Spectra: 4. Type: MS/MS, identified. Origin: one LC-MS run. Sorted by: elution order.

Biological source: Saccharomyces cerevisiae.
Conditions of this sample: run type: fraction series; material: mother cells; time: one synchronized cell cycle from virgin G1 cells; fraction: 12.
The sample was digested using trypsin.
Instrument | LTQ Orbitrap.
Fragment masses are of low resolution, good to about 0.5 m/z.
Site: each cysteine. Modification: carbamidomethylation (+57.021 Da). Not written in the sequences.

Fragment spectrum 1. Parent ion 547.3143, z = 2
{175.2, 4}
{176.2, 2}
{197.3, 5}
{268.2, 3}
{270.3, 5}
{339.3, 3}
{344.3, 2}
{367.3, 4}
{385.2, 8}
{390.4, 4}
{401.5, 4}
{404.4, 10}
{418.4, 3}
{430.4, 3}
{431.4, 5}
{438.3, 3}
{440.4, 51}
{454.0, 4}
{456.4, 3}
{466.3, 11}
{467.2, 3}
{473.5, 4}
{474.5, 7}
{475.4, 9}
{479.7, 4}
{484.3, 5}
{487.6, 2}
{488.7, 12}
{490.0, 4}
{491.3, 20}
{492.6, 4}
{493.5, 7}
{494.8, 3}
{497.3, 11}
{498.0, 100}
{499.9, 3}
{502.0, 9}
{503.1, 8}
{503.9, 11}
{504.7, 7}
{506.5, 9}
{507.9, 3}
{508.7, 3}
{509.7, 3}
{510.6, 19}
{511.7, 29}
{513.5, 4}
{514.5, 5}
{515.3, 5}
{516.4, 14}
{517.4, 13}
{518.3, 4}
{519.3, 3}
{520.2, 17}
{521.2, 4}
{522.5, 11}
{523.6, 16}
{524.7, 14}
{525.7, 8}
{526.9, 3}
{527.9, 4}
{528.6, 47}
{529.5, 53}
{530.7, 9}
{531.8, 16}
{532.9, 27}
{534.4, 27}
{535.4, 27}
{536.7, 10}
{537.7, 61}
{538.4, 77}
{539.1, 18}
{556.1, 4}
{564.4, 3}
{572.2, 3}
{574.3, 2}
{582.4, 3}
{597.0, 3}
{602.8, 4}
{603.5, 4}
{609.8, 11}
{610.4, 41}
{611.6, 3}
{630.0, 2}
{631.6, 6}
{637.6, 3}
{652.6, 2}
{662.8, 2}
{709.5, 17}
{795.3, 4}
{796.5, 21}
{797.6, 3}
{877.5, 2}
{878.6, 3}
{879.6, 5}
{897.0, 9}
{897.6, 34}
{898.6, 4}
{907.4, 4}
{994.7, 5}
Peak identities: 497.3 = y5; 610.4 = y6 +L; 709.5 = y7 +V; 796.5 = y8 +S; 897.6 = y9 +T; 994.7 = y10 +P; 498.0 = y10²⁺; 197.3 = b2 +VP; 385.2 = b4 +TS; 484.3 = b5 +V; 879.6 = y9-H2O; 440.4 = y9-H2O²⁺; 367.3 = b4-H2O; 466.3 = b5-H2O; 270.3 = a3; 538.4 = p-H2O²⁺; 467.2 = b5-H2O iso1; 611.6 = y6 iso1; 797.6 = y8 iso1; 898.6 = y9 iso1
Leading candidate: VPTSVLSGAEK(+6)
P(correct): 0.98
Modifications: a heavy SILAC label on K11
Bond coverage: 6 of 10
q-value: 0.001
Taxon: Saccharomyces cerevisiae

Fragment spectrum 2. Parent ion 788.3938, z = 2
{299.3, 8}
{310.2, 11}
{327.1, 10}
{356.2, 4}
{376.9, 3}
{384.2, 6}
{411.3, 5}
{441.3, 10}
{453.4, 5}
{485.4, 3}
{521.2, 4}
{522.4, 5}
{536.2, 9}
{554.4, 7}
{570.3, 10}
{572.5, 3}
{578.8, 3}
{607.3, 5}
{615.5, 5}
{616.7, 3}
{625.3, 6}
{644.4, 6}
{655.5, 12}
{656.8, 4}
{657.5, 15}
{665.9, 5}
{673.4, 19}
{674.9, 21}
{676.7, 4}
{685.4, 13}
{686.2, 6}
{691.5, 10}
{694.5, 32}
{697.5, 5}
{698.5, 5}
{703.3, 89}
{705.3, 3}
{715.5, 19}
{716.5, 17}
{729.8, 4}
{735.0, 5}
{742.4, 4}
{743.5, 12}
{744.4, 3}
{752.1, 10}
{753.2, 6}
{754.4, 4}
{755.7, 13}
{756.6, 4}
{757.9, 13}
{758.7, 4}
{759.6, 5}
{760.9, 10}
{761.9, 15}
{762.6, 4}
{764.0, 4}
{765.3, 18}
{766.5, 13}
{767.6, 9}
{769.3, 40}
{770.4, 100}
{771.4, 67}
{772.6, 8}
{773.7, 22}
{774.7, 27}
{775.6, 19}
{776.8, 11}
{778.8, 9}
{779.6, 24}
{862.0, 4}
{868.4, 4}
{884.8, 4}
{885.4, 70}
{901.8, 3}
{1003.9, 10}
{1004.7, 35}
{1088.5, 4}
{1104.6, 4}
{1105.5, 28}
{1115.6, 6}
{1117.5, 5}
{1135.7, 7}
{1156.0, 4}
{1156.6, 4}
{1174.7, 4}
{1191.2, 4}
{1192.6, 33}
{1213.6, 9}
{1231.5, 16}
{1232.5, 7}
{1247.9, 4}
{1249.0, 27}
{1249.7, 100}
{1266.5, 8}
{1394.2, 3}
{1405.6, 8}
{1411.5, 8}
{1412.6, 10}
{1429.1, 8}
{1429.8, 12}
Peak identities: 1004.7 = y8; 1105.5 = y9 +T; 1192.6 = y10 +S; 1249.7 = y11 +G; 625.3 = y11²⁺; 674.9 = y12²⁺ +V; 703.3 = y13²⁺ +G; 327.1 = b4; 384.2 = b5 +G; 685.4 = b8 +STL; 1088.5 = y9-NH3; 1174.7 = y10-H2O; 694.5 = y13-H2O²⁺; 310.2 = b4-NH3; 453.4 = b6-H2O; 356.2 = a5; 657.5 = a8; 779.6 = p-H2O²⁺
Leading candidate: AVGVGSTLNNSEMYK(+6)
P(correct): 0.99
Modifications: a heavy SILAC label on K15
Bond coverage: 7 of 14
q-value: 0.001
Taxon: Saccharomyces cerevisiae

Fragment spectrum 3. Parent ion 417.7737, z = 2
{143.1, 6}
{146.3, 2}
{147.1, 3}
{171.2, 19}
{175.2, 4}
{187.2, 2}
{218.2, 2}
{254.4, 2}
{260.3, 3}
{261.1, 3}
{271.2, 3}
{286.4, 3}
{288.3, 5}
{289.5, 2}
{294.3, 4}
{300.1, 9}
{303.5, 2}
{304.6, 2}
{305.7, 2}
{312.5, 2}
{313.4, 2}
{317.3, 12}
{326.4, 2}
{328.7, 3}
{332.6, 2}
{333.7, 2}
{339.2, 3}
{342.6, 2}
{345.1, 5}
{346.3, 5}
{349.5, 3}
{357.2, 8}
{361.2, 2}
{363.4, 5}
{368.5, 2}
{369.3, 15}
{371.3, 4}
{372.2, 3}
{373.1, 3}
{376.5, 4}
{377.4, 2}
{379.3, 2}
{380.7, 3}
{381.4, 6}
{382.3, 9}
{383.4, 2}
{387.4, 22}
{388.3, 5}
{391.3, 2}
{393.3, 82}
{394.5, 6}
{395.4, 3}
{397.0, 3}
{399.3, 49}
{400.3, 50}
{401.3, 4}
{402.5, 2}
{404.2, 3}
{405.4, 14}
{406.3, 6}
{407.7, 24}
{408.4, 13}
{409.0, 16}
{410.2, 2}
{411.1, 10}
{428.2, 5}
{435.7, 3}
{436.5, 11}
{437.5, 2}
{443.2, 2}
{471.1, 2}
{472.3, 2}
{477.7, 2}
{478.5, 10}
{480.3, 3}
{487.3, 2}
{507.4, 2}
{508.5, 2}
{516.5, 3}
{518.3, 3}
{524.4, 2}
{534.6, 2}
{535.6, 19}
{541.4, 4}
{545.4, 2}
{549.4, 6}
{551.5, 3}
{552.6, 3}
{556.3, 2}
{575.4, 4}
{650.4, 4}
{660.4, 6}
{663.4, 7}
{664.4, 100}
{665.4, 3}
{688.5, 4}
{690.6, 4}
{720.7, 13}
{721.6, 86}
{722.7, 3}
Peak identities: 436.5 = y4; 535.6 = y5 +V; 664.4 = y6 +E; 721.6 = y7 +G; 171.2 = b2 +IG; 300.1 = b3 +E; 399.3 = b4 +V; 381.4 = b4-H2O; 551.5 = b6-H2O; 143.1 = a2; 409.0 = p-H2O²⁺; 437.5 = y4 iso1; 665.4 = y6 iso1; 722.7 = y7 iso1
Leading candidate: IGEVLGIK(+6)
P(correct): 0.85
Modifications: a heavy SILAC label on K8
Bond coverage: 4 of 7
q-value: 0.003
Taxon: Saccharomyces cerevisiae

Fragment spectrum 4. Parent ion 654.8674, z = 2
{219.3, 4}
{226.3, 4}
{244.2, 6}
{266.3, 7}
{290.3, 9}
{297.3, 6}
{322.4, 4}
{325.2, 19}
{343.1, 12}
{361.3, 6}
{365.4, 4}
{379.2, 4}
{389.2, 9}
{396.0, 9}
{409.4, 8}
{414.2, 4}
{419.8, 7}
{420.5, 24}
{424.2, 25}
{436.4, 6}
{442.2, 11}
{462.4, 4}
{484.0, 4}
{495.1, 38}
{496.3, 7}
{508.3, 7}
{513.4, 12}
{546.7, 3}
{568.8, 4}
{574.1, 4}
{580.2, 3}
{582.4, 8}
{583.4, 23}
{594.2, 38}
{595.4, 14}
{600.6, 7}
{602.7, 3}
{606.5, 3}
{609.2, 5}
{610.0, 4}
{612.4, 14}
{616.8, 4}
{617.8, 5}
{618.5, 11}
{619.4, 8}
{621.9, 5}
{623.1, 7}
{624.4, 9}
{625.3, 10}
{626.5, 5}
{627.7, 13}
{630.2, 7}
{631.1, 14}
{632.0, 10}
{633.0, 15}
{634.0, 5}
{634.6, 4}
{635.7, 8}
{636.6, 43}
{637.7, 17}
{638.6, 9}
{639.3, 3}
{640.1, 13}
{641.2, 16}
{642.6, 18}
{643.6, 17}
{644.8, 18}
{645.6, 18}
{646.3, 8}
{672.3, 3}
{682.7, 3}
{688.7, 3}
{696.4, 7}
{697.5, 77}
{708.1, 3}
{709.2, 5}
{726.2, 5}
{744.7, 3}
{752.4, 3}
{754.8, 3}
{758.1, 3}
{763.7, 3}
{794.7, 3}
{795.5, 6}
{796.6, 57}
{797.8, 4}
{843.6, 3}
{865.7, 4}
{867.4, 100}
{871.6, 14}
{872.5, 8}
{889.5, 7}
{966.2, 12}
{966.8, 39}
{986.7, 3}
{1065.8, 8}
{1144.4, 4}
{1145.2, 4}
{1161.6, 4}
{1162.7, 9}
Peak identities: 266.3 = y2 +LK(+6); 420.5 = y4 +PG; 583.4 = y5 +Y; 697.5 = y6 +N; 796.6 = y7 +V; 867.4 = y8 +A; 966.8 = y9 +V; 1065.8 = y10 +V; 244.2 = b2 +EN; 343.1 = b3 +V; 442.2 = b4 +V; 513.4 = b5 +A; 612.4 = b6 +V; 889.5 = b8 +NY; 986.7 = b9 +P; 1162.7 = y11-NH3; 226.3 = b2-H2O; 325.2 = b3-H2O; 424.2 = b4-H2O; 495.1 = b5-H2O; 871.6 = b8-H2O; 414.2 = a4; 646.3 = p-H2O²⁺; 797.8 = y7 iso1
Leading candidate: ENVVAVNYPGLK(+6)
P(correct): 0.99
Modifications: a heavy SILAC label on K12
Bond coverage: 9 of 11
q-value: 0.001
Taxon: Saccharomyces cerevisiae